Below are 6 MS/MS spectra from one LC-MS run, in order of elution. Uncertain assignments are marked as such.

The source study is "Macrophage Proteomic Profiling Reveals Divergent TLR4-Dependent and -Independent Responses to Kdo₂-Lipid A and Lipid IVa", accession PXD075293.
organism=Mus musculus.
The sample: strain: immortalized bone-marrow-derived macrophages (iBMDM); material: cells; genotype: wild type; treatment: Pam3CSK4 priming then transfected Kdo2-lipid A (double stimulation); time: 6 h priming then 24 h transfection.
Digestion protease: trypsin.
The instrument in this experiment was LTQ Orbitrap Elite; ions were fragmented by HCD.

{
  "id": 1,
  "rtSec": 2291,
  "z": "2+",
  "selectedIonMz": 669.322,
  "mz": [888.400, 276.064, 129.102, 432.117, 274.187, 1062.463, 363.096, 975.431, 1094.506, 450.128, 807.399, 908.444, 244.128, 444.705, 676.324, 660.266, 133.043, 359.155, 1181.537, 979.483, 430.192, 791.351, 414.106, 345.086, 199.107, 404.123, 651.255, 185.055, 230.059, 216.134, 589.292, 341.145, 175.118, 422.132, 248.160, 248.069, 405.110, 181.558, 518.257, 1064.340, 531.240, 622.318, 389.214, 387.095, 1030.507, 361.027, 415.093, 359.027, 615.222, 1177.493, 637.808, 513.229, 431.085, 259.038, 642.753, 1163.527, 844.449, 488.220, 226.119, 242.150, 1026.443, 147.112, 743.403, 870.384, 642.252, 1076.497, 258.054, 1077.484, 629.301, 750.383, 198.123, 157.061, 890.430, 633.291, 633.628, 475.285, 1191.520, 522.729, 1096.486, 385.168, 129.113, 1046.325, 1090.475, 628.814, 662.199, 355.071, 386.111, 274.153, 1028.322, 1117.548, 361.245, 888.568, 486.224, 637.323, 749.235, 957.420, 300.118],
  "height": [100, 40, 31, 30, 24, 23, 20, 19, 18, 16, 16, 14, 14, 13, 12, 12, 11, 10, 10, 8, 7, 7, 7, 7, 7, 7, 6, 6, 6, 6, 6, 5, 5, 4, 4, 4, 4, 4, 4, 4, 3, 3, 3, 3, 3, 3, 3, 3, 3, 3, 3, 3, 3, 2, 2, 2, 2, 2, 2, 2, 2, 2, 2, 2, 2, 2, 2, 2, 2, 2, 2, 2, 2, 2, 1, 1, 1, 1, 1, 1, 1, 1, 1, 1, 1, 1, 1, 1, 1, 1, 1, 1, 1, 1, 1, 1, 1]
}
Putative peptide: [Carbamidomethyl]-VSDATGQM[Oxidation]NLTK
Match probability: 70%
Lower-ranked matches: anything else, 30%
Fragment ions: 147.112 (y(1)), 248.160 (y(2)), 361.245 (y(3)), 475.285 (y(4)), 622.318 (y(5)), 750.383 (y(6)), 807.399 (y(7)), 908.444 (y(8)), 979.483 (y(9)), 1094.506 (y(10)), 1181.537 (y(11)), 244.128 (b(2)), 359.155 (b(3)), 430.192 (b(4)), 531.240 (b(5)), 1090.475 (b(10)), 1191.520 (b(11)), 743.403 (y(7)-CH4SO), 844.449 (y(8)-CH4SO), 890.430 (y(8)-H2O), 1030.507 (y(10)-CH4SO), 1076.497 (y(10)-H2O), 1077.484 (y(10)-NH3), 1117.548 (y(11)-CH4SO), 1163.527 (y(11)-H2O), 226.119 (b(2)-H2O), 341.145 (b(3)-H2O), 513.229 (b(5)-H2O), 129.102 (a(1)), 216.134 (a(2)), 637.323 (precursor-CH4SO++)

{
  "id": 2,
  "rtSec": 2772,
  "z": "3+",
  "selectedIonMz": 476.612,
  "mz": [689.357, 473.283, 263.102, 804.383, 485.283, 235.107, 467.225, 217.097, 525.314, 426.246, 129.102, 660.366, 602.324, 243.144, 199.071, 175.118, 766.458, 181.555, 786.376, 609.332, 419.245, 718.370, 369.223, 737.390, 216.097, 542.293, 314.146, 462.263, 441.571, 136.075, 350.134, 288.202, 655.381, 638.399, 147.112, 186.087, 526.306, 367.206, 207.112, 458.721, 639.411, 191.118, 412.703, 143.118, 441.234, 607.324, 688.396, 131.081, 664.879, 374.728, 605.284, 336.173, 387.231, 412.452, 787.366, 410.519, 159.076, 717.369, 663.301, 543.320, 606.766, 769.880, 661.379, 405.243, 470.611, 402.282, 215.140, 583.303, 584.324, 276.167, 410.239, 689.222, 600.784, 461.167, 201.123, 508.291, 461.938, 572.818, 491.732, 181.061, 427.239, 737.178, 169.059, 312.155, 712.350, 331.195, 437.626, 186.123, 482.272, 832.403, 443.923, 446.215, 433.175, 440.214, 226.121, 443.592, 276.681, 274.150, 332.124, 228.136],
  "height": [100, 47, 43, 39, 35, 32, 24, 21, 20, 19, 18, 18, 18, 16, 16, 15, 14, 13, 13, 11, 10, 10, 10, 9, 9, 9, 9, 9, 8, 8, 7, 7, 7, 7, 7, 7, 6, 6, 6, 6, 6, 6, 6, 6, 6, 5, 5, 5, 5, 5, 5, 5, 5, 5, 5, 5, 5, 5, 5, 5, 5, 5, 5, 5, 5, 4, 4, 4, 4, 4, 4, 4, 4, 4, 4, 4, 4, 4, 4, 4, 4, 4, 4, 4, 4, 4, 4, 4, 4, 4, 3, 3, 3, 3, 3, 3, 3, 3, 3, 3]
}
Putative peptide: VK[Carbamidomethyl]QELLEEVRK
Match probability: 35%
Lower-ranked matches: anything else, 65%
Fragment ions: 147.112 (y(1)), 402.282 (y(3)), 660.366 (y(5)), 387.231 (y(6)++), 508.291 (y(8)++), 664.879 (y(10)++), 443.592 (y(10)+++), 542.293 (b(4)), 655.381 (b(5)), 129.102 (y(1)-H2O), 470.611 (precursor-H2O+++), 443.923 (y(10)+++ isotope)

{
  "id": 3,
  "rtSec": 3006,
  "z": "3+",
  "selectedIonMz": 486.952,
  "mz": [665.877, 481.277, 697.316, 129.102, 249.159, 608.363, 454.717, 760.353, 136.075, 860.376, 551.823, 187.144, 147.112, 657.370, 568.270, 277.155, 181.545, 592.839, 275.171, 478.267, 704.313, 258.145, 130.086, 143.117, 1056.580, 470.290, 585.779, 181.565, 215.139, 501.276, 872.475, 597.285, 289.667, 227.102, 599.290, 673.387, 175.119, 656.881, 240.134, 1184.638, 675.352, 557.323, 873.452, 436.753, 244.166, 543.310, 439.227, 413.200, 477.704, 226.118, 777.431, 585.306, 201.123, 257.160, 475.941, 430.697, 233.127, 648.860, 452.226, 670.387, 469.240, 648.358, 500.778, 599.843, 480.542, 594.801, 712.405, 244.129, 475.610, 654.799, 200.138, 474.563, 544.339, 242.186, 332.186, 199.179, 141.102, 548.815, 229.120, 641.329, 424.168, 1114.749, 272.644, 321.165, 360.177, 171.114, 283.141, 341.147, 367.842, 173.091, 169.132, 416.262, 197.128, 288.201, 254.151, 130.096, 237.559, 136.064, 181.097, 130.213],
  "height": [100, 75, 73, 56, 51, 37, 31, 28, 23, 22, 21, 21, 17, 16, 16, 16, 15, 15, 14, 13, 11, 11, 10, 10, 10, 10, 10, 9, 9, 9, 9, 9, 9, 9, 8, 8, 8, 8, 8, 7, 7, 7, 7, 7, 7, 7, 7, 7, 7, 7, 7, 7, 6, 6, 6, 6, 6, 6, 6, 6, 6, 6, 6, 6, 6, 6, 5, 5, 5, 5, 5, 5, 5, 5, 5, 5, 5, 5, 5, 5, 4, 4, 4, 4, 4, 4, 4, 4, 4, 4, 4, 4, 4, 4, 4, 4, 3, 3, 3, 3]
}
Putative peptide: KDLYIRPNIAQK
Match probability: 99%
Order not shown by the fragments: I5-R6, P7-N8
Fragment ions: 147.112 (y(1)), 275.171 (y(2)), 670.387 (y(6)), 470.290 (y(8)++), 551.823 (y(9)++), 608.363 (y(10)++), 665.877 (y(11)++), 244.129 (b(2)), 500.778 (b(8)++), 557.323 (b(9)++), 592.839 (b(10)++), 129.102 (y(1)-H2O), 130.086 (y(1)-NH3), 257.160 (y(2)-H2O), 258.145 (y(2)-NH3), 543.310 (y(9)-NH3++), 657.370 (y(11)-NH3++), 226.118 (b(2)-H2O), 227.102 (b(2)-NH3), 548.815 (b(9)-NH3++), 648.358 (b(11)-NH3++), 481.277 (precursor-NH3+++), 136.075 (Y immonium), 648.860 (b(11)-NH3++ isotope)

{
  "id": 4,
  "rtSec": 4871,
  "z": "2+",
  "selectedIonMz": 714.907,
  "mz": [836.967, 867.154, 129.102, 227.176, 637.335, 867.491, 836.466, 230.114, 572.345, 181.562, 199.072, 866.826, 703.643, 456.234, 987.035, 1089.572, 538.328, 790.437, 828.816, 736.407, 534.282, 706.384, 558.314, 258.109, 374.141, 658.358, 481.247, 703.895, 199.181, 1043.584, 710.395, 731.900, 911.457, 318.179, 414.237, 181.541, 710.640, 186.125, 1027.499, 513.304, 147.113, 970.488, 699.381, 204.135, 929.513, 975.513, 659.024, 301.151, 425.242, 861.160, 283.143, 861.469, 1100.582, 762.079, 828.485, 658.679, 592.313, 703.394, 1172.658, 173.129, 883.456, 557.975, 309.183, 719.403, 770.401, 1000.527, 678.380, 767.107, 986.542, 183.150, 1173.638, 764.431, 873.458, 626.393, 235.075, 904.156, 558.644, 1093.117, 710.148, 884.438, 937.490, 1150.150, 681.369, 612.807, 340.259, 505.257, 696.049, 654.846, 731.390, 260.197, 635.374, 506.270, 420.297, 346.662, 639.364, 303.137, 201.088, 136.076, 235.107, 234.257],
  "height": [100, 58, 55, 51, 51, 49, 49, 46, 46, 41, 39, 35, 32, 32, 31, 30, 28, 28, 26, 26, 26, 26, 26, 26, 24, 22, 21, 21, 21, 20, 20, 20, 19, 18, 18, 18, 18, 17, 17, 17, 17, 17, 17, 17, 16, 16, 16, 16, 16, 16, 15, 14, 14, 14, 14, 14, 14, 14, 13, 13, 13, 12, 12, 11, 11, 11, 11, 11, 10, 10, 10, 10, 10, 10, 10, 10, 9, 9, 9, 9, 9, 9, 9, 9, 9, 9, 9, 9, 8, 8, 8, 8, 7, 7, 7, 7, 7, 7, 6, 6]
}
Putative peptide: LLINNAATLGDVSK
Match probability: 90%
Order not shown by the fragments: T8-L9, G10-S13
Fragment ions: 147.113 (y(1)), 505.257 (y(5)), 719.403 (y(7)), 790.437 (y(8)), 861.469 (y(9)), 975.513 (y(10)), 1089.572 (y(11)), 658.358 (y(13)++), 227.176 (b(2)), 340.259 (b(3)), 129.102 (y(1)-H2O), 199.181 (a(2)), 706.384 (precursor-NH3++)

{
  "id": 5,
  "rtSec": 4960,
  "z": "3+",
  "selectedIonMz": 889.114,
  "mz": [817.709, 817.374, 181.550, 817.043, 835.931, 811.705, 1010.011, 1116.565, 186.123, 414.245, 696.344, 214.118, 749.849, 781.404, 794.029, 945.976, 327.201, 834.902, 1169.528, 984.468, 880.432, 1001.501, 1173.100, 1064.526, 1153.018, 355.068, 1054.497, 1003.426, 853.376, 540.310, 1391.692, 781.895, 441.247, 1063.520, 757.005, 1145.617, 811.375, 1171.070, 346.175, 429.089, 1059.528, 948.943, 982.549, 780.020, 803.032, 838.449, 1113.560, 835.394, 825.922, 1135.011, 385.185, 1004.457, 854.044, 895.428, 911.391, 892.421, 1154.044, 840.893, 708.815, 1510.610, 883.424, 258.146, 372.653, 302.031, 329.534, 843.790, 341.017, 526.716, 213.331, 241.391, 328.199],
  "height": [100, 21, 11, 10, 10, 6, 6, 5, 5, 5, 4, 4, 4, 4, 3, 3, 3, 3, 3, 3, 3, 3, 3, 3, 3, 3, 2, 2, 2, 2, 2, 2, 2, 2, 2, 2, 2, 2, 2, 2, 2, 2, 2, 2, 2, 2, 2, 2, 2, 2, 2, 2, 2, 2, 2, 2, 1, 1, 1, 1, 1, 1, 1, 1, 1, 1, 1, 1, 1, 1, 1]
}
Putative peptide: NVINVQTDLGIPETPKP[Oxidation]SC[Carbamidomethyl]GDPAAR
Match probability: 15%
Lower-ranked matches: NVINVQTDLGIP[Oxidation]ETPKPSC[Carbamidomethyl]GDPAAR, 10%; NVINVQTDLGIPETP[Oxidation]KPSC[Carbamidomethyl]GDPAAR, 10%; anything else, 65%
Same sequence; the site is what is uncertain.
Fragment ions (top candidate): 414.245 (y(4)), 749.849 (y(14)++), 834.902 (y(16)++), 948.943 (y(18)++), 1063.520 (y(20)++), 214.118 (b(2)), 327.201 (b(3)), 441.247 (b(4)), 540.310 (b(5)), 1054.497 (y(20)-H2O++), 186.123 (a(2)), 883.424 (precursor-NH3+++)

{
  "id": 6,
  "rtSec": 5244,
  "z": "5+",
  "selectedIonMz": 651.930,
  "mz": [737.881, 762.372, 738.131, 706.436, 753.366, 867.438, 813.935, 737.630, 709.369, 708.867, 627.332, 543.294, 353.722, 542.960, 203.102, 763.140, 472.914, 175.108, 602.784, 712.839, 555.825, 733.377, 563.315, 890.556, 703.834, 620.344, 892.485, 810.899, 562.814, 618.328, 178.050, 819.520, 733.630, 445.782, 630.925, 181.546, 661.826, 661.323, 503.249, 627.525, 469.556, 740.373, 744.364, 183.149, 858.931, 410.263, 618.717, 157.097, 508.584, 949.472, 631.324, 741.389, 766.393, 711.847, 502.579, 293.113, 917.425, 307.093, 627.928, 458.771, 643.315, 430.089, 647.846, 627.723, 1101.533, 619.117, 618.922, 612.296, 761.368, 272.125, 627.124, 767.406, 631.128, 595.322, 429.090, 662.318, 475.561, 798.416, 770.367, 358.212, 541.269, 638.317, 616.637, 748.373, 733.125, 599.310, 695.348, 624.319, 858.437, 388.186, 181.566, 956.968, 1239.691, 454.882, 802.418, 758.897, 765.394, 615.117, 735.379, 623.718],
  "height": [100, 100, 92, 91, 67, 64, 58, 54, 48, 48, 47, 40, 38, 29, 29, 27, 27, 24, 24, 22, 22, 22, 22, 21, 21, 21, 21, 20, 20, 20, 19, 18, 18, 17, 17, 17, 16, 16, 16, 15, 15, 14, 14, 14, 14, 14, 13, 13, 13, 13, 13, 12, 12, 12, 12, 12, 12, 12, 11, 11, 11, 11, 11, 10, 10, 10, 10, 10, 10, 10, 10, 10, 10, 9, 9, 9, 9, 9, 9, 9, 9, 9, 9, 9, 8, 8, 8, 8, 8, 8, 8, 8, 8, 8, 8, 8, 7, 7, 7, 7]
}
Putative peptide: no reliable match